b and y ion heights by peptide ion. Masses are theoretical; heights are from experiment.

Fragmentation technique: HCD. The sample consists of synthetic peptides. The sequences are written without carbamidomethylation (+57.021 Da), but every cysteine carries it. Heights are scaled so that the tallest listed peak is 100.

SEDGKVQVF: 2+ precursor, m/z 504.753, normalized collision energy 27
-----
166.086 = 79 [y1]
217.082 = 90 [b2]
265.155 = 26 [y2]
332.109 = 13 [b3]
372.680 = 19 [b7++]
389.130 = 2 [b4]
393.213 = 4 [y3]
422.214 = 8 [b8++]
461.237 = 1 [y8++]
492.282 = 2 [y4]
517.225 = 6 [b5]
616.294 = 10 [b6]
620.377 = 3 [y5]
677.398 = 21 [y6]
744.352 = 58 [b7]
792.425 = 100 [y7]
843.421 = 44 [b8]
921.468 = 2 [y8]
-----

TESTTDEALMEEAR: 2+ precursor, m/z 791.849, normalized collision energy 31
-----
175.119 = 14 [y1]
231.098 = 100 [b2]
246.156 = 33 [y2]
318.130 = 23 [b3]
375.199 = 25 [y3]
419.177 = 2 [b4]
504.241 = 37 [y4]
635.282 = 74 [y5]
748.366 = 71 [y6]
819.403 = 84 [y7]
835.332 = 2 [b8]
948.445 = 73 [y8]
1063.472 = 96 [y9]
1164.520 = 82 [y10]
1265.568 = 41 [y11]
1352.600 = 97 [y12]
-----

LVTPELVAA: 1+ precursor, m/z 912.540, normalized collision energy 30
-----
213.160 = 43 [b2]
314.207 = 22 [b3]
411.260 = 51 [b4]
540.303 = 100 [b5]
599.340 = 63 [y6]
653.387 = 66 [b6]
700.388 = 14 [y7]
752.455 = 25 [b7]
-----

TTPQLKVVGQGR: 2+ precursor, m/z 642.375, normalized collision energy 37
-----
203.103 = 11 [b2]
232.140 = 4 [y2]
360.199 = 3 [y3]
372.230 = 3 [y7++]
417.220 = 31 [y4]
428.772 = 3 [y8++]
492.801 = 8 [y9++]
516.289 = 52 [y5]
541.327 = 100 [y10++]
591.851 = 6 [y11++]
615.357 = 78 [y6]
743.452 = 85 [y7]
856.536 = 84 [y8]
984.595 = 24 [y9]
1081.648 = 59 [y10]
-----

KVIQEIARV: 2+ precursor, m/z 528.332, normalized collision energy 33
-----
228.171 = 11 [b2]
274.187 = 3 [y2]
341.255 = 7 [b3]
345.224 = 6 [y3]
358.208 = 1 [y6++]
414.751 = 2 [y7++]
458.309 = 13 [y4]
469.793 = 4 [b8++]
587.351 = 26 [y5]
598.356 = 2 [b5]
711.440 = 2 [b6]
715.410 = 47 [y6]
828.494 = 100 [y7]
927.562 = 35 [y8]
-----

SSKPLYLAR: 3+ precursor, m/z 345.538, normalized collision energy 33
-----
175.071 = 7 [b2]
175.119 = 74 [y1]
246.156 = 74 [y2]
303.166 = 4 [b3]
359.240 = 100 [y3]
366.724 = 4 [y6++]
400.219 = 7 [b4]
513.303 = 8 [b5]
522.303 = 47 [y4]
635.388 = 15 [y5]
732.440 = 36 [y6]
-----